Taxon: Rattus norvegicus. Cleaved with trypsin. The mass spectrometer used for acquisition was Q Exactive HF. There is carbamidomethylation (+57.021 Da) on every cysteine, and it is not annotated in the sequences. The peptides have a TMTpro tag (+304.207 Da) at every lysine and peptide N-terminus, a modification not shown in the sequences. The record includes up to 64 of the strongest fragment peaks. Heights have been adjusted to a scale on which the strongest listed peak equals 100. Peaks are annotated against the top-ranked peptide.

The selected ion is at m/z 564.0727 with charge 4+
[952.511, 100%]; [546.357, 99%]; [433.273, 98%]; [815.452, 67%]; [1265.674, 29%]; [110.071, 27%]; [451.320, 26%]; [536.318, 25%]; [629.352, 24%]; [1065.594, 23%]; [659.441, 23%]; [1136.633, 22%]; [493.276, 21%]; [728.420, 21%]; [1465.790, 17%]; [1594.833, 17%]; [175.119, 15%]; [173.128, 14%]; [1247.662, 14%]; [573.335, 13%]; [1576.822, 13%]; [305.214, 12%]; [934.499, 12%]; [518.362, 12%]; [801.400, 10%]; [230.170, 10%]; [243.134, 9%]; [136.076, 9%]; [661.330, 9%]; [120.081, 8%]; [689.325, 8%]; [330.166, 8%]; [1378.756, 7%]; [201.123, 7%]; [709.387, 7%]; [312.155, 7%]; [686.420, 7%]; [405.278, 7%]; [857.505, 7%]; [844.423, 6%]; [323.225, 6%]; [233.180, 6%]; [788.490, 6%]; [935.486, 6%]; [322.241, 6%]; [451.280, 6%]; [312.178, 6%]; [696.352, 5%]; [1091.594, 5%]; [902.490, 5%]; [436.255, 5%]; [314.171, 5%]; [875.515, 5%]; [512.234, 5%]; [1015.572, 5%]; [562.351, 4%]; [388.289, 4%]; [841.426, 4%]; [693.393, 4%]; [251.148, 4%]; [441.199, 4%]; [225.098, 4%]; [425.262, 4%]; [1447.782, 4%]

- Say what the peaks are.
  y1	175.119
y2	312.178
y3	425.262
y5	629.352
y6	728.420
y7	815.452
y8	952.511
y9	1065.594
y10	1136.633
y11	1265.674
y12	1378.756
y13	1465.790
y14	1594.833
b1	433.273
b2	546.357
b3	659.441
b4	788.490
b5	875.515
y8-H2O	934.499
y8-NH3	935.486
y11-H2O	1247.662
y13-H2O	1447.782
y14-H2O	1576.822
y16-NH3^2+	902.490
b5-H2O	857.505
a1	405.278
a2	518.362
internal SI-CO	173.128
internal SI	201.123
internal HS	225.098
internal LE	243.134
internal IH	251.148
internal LES-H2O	312.155
internal IEA	314.171
internal LES	330.166
imm. H	110.071
imm. F	120.081
intact tag	305.214

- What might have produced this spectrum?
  {"QILESIEAIHSVGFLHR": 0.99}

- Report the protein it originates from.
  non-specific serine/threonine protein kinase (Ttbk1, A0A8I5ZQS3), residues 137 to 153 (shared; other genes: 1).

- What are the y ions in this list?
  y1, y2, y3, y5, y6, y7, y8, y9, y10, y11, y12, y13 and y14.

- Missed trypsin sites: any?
  Zero missed sites.

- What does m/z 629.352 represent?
  The peak at m/z 629.352 is assigned to y5, which represents the last 5 residues (GFLHR), charge 1+.